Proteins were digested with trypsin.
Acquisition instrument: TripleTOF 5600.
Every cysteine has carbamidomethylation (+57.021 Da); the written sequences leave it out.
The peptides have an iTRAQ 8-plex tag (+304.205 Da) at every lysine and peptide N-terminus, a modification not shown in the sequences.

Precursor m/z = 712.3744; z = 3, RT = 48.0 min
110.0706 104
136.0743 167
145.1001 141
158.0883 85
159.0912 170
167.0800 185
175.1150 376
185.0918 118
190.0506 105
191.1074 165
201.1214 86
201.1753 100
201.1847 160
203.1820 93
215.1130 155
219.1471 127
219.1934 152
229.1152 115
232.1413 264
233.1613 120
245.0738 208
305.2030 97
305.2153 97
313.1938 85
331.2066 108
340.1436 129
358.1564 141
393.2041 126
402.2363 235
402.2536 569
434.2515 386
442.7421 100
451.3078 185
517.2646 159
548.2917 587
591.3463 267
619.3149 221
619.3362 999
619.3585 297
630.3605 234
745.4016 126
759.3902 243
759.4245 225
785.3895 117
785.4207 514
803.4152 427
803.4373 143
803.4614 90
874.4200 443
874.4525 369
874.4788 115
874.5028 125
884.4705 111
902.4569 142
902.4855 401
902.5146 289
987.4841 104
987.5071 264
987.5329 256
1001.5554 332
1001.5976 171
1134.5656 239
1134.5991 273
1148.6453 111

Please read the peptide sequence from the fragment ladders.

For the precursor at m/z 712.3744 in charge state 3+, the neutral mass is 2134.101 Da.

y ladder as read from the C-terminus, with water plus a proton (19.018) as the base:
y2 232.1413: +213.1235 = a gap that fits G + R, or N + V (order open)
y3 331.2066: +99.0653 = V
y4 402.2536: +71.0470 = A
y5 517.2646: +115.0110 = D
y6 630.3605: +113.0959 = L/I
y7 759.3902: +129.0297 = E
y8 874.4200: +115.0298 = D
y9 987.5071: +113.0871 = L/I
y10 1134.5656: +147.0585 = F
Between the last y ion and the whole peptide (MH+): 1000.54 = a gap, left open

b fragments, read from the N-terminus, starting with one proton (1.007):
b1 434.2515: +433.2442 = E with the terminal +304.21
b2 548.2917: +114.0402 = N
b3 619.3362: +71.0445 = A
b5 803.4152: +184.0790 = a gap that fits P + S (order open)
b6 902.4855: +99.0703 = V
b7 1001.5554: +99.0699 = V

These steps get as far as ENA(184.0790 Da)VVFLDELDAV(213.1235 Da), leaving the gaps open. Any L could be I.

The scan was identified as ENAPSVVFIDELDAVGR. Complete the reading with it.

The gap of 184.0790 is PS, calculated 184.085.
The gap of 213.1235 is GR, calculated 213.123.
The whole peptide comes to 2134.121 Da, against 2134.101 measured.

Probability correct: 0.99
Peak labels: 167.0800 int. PS-H2O | 185.0918 int. PS | 201.1214 int. ID-CO | 215.1130 y2-NH3+ | 229.1152 int. ID | 232.1413 y2+ | 245.0738 int. DE | 331.2066 y3+ | 358.1564 int. IDE | 402.2536 y4+ | 434.2515 b1+ | 517.2646 y5+ | 548.2917 b2+ | 591.3463 a3+ | 619.3362 b3+ | 630.3605 y6+ | 759.3902 y7+ | 785.4207 b5-H2O+ | 803.4152 b5+ | 874.4200 y8+ | 884.4705 b6-H2O+ | 902.4855 b6+ | 987.5071 y9+ | 1001.5554 b7+ | 1134.5656 y10+ | 1148.6453 b8+